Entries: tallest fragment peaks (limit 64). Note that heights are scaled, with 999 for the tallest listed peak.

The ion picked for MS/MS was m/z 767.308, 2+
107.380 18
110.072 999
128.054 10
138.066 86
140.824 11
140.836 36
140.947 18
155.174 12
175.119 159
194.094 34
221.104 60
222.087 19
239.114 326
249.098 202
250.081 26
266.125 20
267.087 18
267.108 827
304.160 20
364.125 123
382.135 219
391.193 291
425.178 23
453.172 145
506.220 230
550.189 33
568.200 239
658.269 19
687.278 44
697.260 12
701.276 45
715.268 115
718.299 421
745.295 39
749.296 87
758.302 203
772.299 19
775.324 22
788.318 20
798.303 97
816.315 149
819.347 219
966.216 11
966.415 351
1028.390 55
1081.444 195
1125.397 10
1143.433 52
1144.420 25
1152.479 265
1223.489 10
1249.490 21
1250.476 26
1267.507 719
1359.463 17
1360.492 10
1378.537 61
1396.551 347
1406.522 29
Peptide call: HEDADFTPDDSER
Estimated confidence: 99%
Calculated mass: 1532.6015 Da; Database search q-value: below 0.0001; Taxon: Paracoccus denitrificans; Neutral mass: 1532.601 Da
Fragment ions:
* 110.07 = immonium H
* 175.12 = y1+
* 239.11 = a2+
* 249.10 = b2-H2O+
* 267.11 = b2+
* 304.16 = y2+
* 364.13 = b3-H2O+
* 382.14 = b3+
* 391.19 = y3+
* 425.18 = a4+
* 453.17 = b4+
* 506.22 = y4+
* 550.19 = b5-H2O+
* 568.20 = b5+
* 687.28 = a6+
* 697.26 = b6-H2O+
* 701.28 = y6-NH3+
* 715.27 = b6+
* 718.30 = y6+
* 758.30 = precursor-H2O++
* 788.32 = a7+
* 798.30 = b7-H2O+
* 816.32 = b7+
* 819.35 = y7+
* 966.42 = y8+
* 1028.39 = b9+
* 1081.44 = y9+
* 1152.48 = y10+
* 1249.49 = y11-H2O+
* 1250.48 = y11-NH3+
* 1267.51 = y11+
* 1378.54 = y12-H2O+
* 1396.55 = y12+

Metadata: The material is from Paracoccus denitrificans SD1. Sample conditions: material: cells. Protein cleavage by trypsin. Measured on Orbitrap Exploris 480 (HCD).